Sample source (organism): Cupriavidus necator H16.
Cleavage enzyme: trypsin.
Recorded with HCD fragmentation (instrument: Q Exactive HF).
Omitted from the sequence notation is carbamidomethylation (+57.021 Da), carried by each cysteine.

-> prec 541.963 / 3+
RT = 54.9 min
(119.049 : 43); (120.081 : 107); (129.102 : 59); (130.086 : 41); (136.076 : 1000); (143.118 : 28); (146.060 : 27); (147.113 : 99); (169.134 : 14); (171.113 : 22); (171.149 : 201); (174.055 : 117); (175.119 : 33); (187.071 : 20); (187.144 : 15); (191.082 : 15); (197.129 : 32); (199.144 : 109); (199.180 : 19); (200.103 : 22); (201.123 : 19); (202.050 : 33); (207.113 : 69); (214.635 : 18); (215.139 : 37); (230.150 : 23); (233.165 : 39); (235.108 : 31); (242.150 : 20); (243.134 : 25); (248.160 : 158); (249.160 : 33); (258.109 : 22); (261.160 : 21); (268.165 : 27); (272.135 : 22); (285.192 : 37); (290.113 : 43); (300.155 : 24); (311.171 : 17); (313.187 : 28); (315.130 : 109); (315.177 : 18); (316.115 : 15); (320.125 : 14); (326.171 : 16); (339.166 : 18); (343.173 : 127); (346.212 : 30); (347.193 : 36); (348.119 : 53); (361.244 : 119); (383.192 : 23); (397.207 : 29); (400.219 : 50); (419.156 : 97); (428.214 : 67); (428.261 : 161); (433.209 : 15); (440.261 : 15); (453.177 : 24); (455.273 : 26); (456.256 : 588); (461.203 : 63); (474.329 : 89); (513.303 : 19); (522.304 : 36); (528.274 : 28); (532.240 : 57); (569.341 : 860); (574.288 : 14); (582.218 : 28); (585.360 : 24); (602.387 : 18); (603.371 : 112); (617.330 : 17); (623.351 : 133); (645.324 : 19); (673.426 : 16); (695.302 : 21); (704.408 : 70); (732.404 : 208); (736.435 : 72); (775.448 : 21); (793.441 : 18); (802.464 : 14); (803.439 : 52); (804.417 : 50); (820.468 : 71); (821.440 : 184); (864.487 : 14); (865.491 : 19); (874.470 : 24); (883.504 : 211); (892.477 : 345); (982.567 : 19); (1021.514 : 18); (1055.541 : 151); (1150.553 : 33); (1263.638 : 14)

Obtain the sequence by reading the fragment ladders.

The neutral mass calculated from the precursor m/z 541.963 and charge 3+ is 1622.867 Da.

y ladder as read from the C-terminus, with water plus a proton (19.018) as the base:
y1 147.113: +128.095 = K
y2 248.160: +101.047 = T
y3 361.244: +113.084 = L/I
y4 474.329: +113.085 = L/I
y5 603.371: +129.042 = E
y? 821.440: +218.069 = a gap, perhaps A + M(+15.99), or M + S
y? 892.477: +71.037 = A
y? 1055.541: +163.064 = Y
Gap from the last y ion to MH+: 568.33 = an unassigned stretch

b series, N-terminal end first, starting from the mass of a proton (1.007):
b2 272.135: +271.128 = a gap, perhaps D + R
b3 343.173: +71.038 = A
b4 456.256: +113.083 = L/I
b5 569.341: +113.085 = L/I
b6 732.404: +163.063 = Y
b7 803.439: +71.035 = A
b? 1021.514: +218.075 = a gap, perhaps A + M(+15.99), or M + S
b? 1150.553: +129.039 = E
b? 1263.638: +113.085 = L/I
Difference between MH+ less water and the last b ion: 342.23 = an unassigned stretch

What the steps support is [271.128 Da]ALLYA[218.075 Da]ELLTK; they leave the rest open. Each L may be isoleucine.

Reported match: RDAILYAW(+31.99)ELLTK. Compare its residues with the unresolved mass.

The gap of 271.128 is RD, calculated 271.128.
The gap of 218.075 is W(+31.99), calculated 218.069.
Peptide mass: 1622.867 Da (calculated).

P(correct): 90%
Marked peaks:
129.102	y1-H2O
130.086	y1-NH3
136.076	imm(Y)
147.113	y1
187.071	DA internal
187.144	LT-CO internal
197.129	LT-H2O internal
207.113	YA-CO internal
215.139	LT internal
230.150	y2-H2O
235.108	YA internal
243.134	EL internal
248.160	y2
272.135	b2
290.113	AW(+31.99) internal
300.155	DAI internal
315.177	a3
320.125	W(+31.99)E-CO internal
343.173	b3
348.119	W(+31.99)E internal
361.244	y3
419.156	AW(+31.99)E internal
428.261	a4
453.177	YAW(+31.99) internal
456.256	b4
461.203	W(+31.99)EL internal
474.329	y4
528.274	y8^2
532.240	AW(+31.99)EL internal
569.341	b5
574.288	W(+31.99)ELL internal
582.218	YAW(+31.99)E internal
585.360	y5-H2O
603.371	y5
704.408	a6
732.404	b6
775.448	a7
803.439	b7
804.417	y6-NH3
821.440	y6
874.470	y7-H2O
892.477	y7
1021.514	b8
1055.541	y8
1150.553	b9
1263.638	b10